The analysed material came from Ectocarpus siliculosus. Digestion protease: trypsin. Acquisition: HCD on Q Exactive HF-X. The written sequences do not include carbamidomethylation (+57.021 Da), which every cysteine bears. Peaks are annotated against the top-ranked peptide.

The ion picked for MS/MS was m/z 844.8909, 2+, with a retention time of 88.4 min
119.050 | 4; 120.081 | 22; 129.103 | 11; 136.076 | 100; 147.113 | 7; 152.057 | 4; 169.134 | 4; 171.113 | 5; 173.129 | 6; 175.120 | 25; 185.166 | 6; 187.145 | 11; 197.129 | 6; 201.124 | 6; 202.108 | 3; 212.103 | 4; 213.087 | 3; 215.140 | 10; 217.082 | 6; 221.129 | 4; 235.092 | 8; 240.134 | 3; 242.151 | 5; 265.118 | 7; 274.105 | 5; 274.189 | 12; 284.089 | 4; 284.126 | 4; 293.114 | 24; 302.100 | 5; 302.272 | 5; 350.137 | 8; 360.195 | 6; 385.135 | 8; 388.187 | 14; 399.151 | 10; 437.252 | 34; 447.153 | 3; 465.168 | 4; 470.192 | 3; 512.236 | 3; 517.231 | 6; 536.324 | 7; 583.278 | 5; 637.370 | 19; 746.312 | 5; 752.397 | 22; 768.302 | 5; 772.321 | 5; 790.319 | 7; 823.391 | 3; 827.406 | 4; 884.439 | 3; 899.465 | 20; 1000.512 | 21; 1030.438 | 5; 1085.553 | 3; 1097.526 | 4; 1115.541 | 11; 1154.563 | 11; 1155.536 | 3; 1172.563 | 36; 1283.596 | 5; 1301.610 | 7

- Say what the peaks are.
  175.120 → y1
274.189 → y2
437.252 → y3
536.324 → y4
637.370 → y5
752.397 → y6
899.465 → y7
1000.512 → y8
1115.541 → y9
1172.563 → y10
1301.610 → y11
388.187 → b3
517.231 → b4
1097.526 → y9-H2O
1155.536 → y10-NH3
1283.596 → y11-H2O
772.321 → b7-H2O
197.129 → a2
360.195 → a3
173.129 → internal TV-CO
201.124 → internal TV
217.082 → internal DT
265.118 → internal YE-CO
274.105 → internal GDT
284.089 → internal EGD-H2O
293.114 → internal YE
302.100 → internal EGD
350.137 → internal YEG
120.081 → imm F
136.076 → imm Y

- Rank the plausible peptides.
  (-17.03)-QLYEGDTFDTVYVR
Estimated confidence: 99%

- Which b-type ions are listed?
  b3 and b4.

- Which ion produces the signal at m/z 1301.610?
  m/z 1301.610: y11, the last 11 residues (EGDTFDTVYVR), charge 1+.

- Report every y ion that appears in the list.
  y1, y2, y3, y4, y5, y6, y7, y8, y9, y10 and y11.